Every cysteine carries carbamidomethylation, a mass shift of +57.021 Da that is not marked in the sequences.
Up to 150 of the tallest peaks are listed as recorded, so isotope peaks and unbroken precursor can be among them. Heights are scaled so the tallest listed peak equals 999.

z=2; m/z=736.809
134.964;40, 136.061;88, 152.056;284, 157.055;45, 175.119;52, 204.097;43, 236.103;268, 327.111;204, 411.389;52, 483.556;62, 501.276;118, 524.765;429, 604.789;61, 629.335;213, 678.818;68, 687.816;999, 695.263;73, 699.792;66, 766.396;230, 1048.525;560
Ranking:
#1 S(ph)PCPGQHGAPASAR - 0.90
Mods: phosphorylation on S1; Formula: C56H90N21O22PS; Explained intensity: 71%; Bonds covered: 5 of 13; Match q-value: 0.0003; Source protein: Transmembrane channel-like protein 8 (TMC8, Q8IU68); Position in protein: 703-716; Species: Homo sapiens; Precursor neutral mass: 1471.603 Da
Annotated peaks:
175.12: y1+
327.11: b3-H3PO4+
501.28: y5+
524.77: y11++
629.34: y7+
687.82: p-H3PO4++
766.40: y8+
1048.53: y11+

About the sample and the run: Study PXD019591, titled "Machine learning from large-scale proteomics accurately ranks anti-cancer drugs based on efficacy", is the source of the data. Taxon: Homo sapiens. Sample conditions: material: cancer cell line. Proteins were proteolysed with trypsin. The peptides were measured on Q Exactive Plus.